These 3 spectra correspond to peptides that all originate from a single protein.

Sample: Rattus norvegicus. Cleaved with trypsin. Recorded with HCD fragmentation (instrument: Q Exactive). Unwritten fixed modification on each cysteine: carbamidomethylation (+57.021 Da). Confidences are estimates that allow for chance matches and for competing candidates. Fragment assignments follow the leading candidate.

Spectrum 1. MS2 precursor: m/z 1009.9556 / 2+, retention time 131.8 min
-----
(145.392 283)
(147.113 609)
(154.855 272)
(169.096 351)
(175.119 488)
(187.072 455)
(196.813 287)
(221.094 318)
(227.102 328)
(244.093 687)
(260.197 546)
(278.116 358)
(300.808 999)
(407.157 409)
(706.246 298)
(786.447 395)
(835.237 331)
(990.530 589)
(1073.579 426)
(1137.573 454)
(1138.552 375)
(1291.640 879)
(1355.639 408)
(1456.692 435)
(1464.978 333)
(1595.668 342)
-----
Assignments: 147.113 y1; 221.094 b2; 244.093 internal GGE; 260.197 y2; 278.116 b3; 407.157 b4; 786.447 y6; 990.530 y8; 1073.579 y9-CH4SO; 1137.573 y9; 1355.639 y11
Plausible peptides:
1) YGGEGAESMM[+15.9949]GFFHELLK - 90%
2) YGGEGAESM[+15.9949]MGFFHELLK - 5%
The doubt is over which residue is modified.

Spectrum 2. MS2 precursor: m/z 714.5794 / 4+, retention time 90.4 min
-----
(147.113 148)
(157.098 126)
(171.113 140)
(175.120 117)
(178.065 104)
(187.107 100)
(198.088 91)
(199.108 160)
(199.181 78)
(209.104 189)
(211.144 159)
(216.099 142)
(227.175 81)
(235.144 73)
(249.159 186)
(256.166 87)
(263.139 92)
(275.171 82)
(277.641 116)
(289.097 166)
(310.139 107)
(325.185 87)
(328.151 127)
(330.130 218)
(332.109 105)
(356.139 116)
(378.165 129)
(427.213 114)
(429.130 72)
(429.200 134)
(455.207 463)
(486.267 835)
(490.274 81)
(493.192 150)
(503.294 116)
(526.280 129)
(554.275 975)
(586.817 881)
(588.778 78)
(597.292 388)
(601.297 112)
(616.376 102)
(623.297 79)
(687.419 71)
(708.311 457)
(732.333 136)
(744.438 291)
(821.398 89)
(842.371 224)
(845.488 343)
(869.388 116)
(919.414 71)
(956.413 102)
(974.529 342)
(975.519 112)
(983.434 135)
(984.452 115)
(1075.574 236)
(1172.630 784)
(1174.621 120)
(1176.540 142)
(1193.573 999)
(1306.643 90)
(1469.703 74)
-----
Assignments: 147.113 y1; 198.088 internal NT-H2O; 209.104 b2; 211.144 internal IP; 216.099 internal NT; 235.144 internal VY-CO; 263.139 internal VY; 275.171 y2; 277.641 b5 2+; 289.097 internal CQ; 325.185 internal PLN; 330.130 internal DDV; 332.109 internal TDD; 356.139 b3; 378.165 internal DVY; 427.213 a4; 455.207 b4; 486.267 y4; 490.274 b5-CH4SO; 493.192 internal DDVY; 526.280 a5; 554.275 b5; 588.778 y10-NH3 2+; 597.292 y10 2+; 601.297 y5; 708.311 internal PLNHMD; 732.333 y6; 842.371 b7; 869.388 y7; 956.413 b8; 983.434 y8; 1176.540 y10-NH3; 1193.573 y10; 1306.643 y11; 1469.703 y12
Plausible peptides:
1) HAM[+15.9949]VVCQNTDDVYIPLNHMDPNQK - 99%
Likely interfering peptide: VGVPTETGALTLNR (2+), giving 157.098 b2; 175.120 y1; 256.166 b3; 503.294 y4; 616.376 y5; 687.419 y6; 744.438 y7; 845.488 y8; 974.529 y9; 1075.574 y10; 1172.630 y11

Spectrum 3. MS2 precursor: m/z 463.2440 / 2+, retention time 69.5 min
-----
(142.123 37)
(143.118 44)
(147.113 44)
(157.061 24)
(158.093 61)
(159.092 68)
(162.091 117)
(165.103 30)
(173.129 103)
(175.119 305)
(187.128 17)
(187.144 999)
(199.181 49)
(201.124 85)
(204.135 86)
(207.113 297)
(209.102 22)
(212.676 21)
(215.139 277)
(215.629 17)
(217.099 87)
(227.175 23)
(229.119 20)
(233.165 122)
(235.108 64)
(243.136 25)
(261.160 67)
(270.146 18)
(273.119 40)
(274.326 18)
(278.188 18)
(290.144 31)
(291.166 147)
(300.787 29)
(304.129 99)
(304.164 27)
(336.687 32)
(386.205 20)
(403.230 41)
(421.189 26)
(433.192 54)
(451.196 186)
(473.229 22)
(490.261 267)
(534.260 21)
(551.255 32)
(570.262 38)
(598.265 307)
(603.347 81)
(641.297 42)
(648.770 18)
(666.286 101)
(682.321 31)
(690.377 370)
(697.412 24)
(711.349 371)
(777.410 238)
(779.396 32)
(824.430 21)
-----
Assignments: 147.113 y1; 187.144 a2; 199.181 internal LI-CO; 204.135 y2; 215.139 b2; 217.099 y4-H2O 2+; 227.175 internal LI; 233.165 internal IF-CO; 261.160 internal IF; 291.166 y3; 421.189 internal IFC; 451.196 y4; 598.265 y5; 711.349 y6; 824.430 y7
Plausible peptides:
1) TLIFCSGK - 99%
Likely interfering peptide: FSSLSLDR (2+), giving 175.119 y1; 235.108 b2; 290.144 y2; 403.230 y3; 490.261 y4; 603.347 y5; 690.377 y6; 777.410 y7

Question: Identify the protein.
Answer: 2-oxoadipate dehydrogenase complex component E1 (Dhtkd1, Q4KLP0).

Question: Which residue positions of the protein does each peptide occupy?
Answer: YGGEGAESMMGFFHELLK (190-207), HAMVVCQNTDDVYIPLNHMDPNQK (605-628), TLIFCSGK (804-811).

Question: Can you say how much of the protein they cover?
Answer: 50 out of 920 residues (5%).